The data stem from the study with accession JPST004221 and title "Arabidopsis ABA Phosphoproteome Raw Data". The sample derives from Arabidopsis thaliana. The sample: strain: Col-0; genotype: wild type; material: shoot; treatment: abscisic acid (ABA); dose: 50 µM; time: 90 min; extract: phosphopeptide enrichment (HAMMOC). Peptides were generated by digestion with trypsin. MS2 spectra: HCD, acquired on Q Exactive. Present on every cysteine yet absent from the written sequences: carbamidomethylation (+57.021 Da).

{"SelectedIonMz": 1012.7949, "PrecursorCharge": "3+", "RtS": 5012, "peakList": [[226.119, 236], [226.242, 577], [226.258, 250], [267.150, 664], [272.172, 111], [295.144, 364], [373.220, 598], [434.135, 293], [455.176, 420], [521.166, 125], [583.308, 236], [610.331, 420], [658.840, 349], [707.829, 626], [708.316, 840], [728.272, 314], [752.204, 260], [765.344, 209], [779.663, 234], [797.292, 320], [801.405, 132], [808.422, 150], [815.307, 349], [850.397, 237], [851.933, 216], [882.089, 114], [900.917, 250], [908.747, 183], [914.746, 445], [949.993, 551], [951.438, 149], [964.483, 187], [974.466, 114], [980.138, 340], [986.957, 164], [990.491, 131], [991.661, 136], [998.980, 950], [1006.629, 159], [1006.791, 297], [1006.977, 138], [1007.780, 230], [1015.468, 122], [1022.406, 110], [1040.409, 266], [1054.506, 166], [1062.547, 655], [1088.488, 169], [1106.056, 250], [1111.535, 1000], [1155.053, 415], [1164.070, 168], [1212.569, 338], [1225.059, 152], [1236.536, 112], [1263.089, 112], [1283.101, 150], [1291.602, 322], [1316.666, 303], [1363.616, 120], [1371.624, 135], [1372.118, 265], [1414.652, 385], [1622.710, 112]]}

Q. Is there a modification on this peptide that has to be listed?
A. Yes, report phosphorylation on S25.

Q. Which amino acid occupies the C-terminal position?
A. Arginine, written R.

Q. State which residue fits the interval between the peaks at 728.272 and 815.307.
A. The spacing comes out at 87.035. That corresponds to serine (S), residue mass 87.032.

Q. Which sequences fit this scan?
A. FFCGTDSPQPVTGIDPTQHGSVPAS(ph)PTR (high, 99%)

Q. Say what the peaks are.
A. 1111.535 y21++, 998.980 y19++, 708.316 y6, 267.150 a2, 1062.547 y21-H3PO4++, 707.829 y13++, 373.220 y3, 949.993 y19-H3PO4++, 914.746 y26+++, 455.176 b3, 610.331 y6-H3PO4, 1155.053 y22++, 1414.652 y13, 295.144 b2, 658.840 y13-H3PO4++, 815.307 b7, 980.138 precursor-H3PO4+++, 1212.569 y23++, 1291.602 y25++, 797.292 b7-H2O, 728.272 b6, 1316.666 y13-H3PO4, 1006.791 precursor-H2O+++, 434.135 internal CGTD, 1040.409 b9, 1372.118 y26++ M+1, 900.917 y17++, 1106.056 y22-H3PO4++, 850.397 y16++, 583.308 internal PVTGID, 226.119 internal PQ, 851.933 y17-H3PO4++, 765.344 y14++, 1088.488 y10, 1054.506 y20-NH3++, 951.438 y9, 1371.624 y26++, 801.405 y16-H3PO4++, 1263.089 y24++, 1622.710 b15, 1236.536 b11, 1022.406 b9-H2O